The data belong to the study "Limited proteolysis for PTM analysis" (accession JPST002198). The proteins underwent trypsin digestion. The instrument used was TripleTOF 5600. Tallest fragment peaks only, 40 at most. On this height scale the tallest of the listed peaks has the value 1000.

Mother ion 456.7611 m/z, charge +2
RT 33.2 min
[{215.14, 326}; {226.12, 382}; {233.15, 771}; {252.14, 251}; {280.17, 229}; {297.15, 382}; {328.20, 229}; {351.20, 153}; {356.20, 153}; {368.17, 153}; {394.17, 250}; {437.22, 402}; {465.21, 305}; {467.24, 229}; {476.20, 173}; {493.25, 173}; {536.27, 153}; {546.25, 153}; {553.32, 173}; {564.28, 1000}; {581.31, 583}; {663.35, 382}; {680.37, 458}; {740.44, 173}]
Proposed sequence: GPAAANVVTL
Confidence in the match: high
PTMs: none
Error: +0.0 ppm
Backbone bonds with an ion: 4 of 9
Protein: Cold shock-like protein CspG (cspG, P0A980)
Location: 61-70
Organism: Escherichia coli
Ion assignments:
[{215.14, 326} (y2-H2O); {226.12, 382} (b3); {233.15, 771} (y2); {252.14, 251} (?); {280.17, 229} (?); {297.15, 382} (b4); {328.20, 229} (?); {351.20, 153} (?); {356.20, 153} (?); {368.17, 153} (?); {394.17, 250} (?); {437.22, 402} (?); {465.21, 305} (b6-NH3); {467.24, 229} (?); {476.20, 173} (?); {493.25, 173} (?); {536.27, 153} (?); {546.25, 153} (?); {553.32, 173} (?); {564.28, 1000} (b7-NH3); {581.31, 583} (b7); {663.35, 382} (b8-NH3); {680.37, 458} (b8); {740.44, 173} (y8-H2O)]